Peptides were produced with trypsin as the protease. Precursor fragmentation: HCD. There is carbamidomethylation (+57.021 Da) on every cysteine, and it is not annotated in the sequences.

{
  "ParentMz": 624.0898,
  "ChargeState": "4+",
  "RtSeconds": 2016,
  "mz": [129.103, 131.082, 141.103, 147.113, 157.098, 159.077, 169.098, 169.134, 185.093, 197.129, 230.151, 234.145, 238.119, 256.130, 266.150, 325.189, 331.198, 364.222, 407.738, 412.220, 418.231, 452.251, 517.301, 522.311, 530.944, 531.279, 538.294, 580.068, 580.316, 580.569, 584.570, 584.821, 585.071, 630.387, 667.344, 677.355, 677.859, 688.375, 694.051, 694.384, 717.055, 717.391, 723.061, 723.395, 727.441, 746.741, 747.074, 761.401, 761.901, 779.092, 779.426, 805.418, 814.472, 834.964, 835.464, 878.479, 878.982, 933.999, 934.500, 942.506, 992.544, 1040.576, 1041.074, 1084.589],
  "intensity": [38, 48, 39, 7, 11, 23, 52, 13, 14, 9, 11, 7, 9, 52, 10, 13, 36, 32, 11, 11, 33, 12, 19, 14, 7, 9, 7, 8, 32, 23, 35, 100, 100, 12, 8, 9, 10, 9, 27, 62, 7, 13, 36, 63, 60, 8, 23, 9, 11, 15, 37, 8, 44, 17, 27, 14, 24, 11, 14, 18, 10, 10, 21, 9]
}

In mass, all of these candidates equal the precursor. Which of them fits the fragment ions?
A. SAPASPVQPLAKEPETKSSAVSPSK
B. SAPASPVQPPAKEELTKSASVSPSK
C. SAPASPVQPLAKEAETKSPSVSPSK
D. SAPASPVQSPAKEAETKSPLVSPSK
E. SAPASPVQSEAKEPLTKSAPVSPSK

Selected: D, SAPASPVQSPAKEAETKSPLVSPSK. Matches among the b and y ions: 14 for A, 14 for B, 14 for C, 21 for D and 15 for E.

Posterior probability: 0.99
Ions assigned: {"y1": 147.113, "y2": 234.145, "y3": 331.198, "y4": 418.231, "y5": 517.301, "y6": 630.387, "y7": 727.441, "y7^2+": 364.222, "y8": 814.472, "y8^2+": 407.738, "y10^2+": 522.311, "y16^2+": 834.964, "y17^2+": 878.479, "y18^2+": 942.506, "y20^2+": 1040.576, "y20^3+": 694.051, "y21^3+": 723.061, "y22^3+": 746.741, "y23^3+": 779.092, "y23^4+": 584.570, "b2": 159.077, "b3": 256.130, "y1-H2O": 129.103, "y3-H2O^2+": 157.098, "y18-NH3^2+": 933.999, "b3-H2O": 238.119, "a2": 131.082, "int. PVQ": 325.189, "int. SPVQ": 412.220, "int. PASPV": 452.251, "y20^3+ 13C": 694.384, "y21^3+ 13C": 723.395, "y23^3+ 13C": 779.426, "y16^2+ 13C": 835.464, "y17^2+ 13C": 878.982, "y18-NH3^2+ 13C": 934.500, "y20^2+ 13C": 1041.074}